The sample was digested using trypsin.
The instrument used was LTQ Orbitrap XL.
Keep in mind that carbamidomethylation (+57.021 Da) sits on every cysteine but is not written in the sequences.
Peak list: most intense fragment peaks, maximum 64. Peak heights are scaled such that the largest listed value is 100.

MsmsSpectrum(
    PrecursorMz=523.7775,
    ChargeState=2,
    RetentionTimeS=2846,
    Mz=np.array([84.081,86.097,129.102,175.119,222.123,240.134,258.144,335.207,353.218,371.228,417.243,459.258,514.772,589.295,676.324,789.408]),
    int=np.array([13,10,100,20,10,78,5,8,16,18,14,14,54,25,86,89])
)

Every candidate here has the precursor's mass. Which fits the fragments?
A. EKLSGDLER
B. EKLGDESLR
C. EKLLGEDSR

Candidate A. Matches among the b and y ions: 8 for A, 6 for B and 6 for C.

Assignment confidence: almost certain, 99%
Matched peaks: 84.081 is imm(K-NH3), 86.097 is imm(L/I), 175.119 is y1, 240.134 is b2-H2O, 258.144 is b2, 353.218 is b3-H2O, 371.228 is b3, 417.243 is y3, 459.258 is y8 2+, 514.772 is p-H2O 2+, 589.295 is y5, 676.324 is y6, 789.408 is y7